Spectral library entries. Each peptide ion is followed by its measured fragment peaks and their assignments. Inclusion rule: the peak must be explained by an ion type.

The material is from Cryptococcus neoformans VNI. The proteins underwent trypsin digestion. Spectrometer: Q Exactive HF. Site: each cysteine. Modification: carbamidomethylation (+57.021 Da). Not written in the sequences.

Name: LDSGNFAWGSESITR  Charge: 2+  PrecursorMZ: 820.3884
86.097 981 immonium L/I
87.056 105 immonium N
120.081 242 immonium F
175.119 322 y1
201.123 178 a2
229.118 589 b2
259.104 257 internal-SGN
262.118 58 internal-NF
276.167 480 y2
316.149 150 b3
333.154 65 internal-NFA
355.162 84 b4-H2O
374.130 110 internal-DSGN
389.252 161 y3
390.177 93 internal-GNFA
406.172 156 internal-SGNF
460.182 214 internal-WGSE
469.206 59 b5-H2O
470.189 407 b5-NH3
476.282 333 y4
487.214 187 b5
605.324 238 y5
606.285 109 a6
616.272 109 b6-H2O
617.256 282 b6-NH3
634.281 259 b6
687.313 55 b7-H2O
688.294 187 b7-NH3
692.357 203 y6
705.321 203 b7
749.378 999 y7
935.458 209 y8
1006.499 127 y9
Match probability: 99%

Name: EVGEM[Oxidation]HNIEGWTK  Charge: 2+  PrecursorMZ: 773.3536
74.061 40 immonium T
84.081 138 immonium K-NH3
86.097 48 immonium L/I
101.108 45 immonium K
102.055 62 a1
129.102 516 y1-H2O
130.086 114 y1-NH3
147.113 570 y1
159.092 139 immonium W
187.071 134 internal-GE
201.123 283 a2
211.107 51 b2-H2O
229.118 125 b2
230.149 116 y2-H2O
248.160 847 y2
286.140 32 b3
334.106 67 internal-GEM[Oxidation]
397.170 107 b4-H2O
415.181 93 b4
434.239 85 y3
491.261 507 y4
566.264 102 y9++
620.303 214 y5
627.295 82 y11-CH4SO++
650.287 34 y11-H2O++
659.297 360 y11++
676.831 42 y12-CH4SO++
708.828 100 y12++
741.356 295 p-CH4SO++
764.346 999 p-H2O++
847.427 43 y7
Match probability: 99%

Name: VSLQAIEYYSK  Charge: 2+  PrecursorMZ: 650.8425
72.081 581 immonium V
84.045 55 immonium E-H2O
84.081 49 immonium K-NH3
86.097 999 immonium L/I
101.071 109 immonium Q
102.055 52 immonium E
129.102 135 y1-H2O
136.076 87 immonium Y
147.113 103 y1
159.113 90 a2
187.108 164 b2
234.145 139 y2
282.181 127 b3-H2O
329.180 55 internal-SLQ
397.207 75 y3
400.219 37 internal-SLQA
428.250 41 b4
560.270 55 y4
689.310 65 y5
802.396 46 y6
873.430 57 y7
Match probability: 99%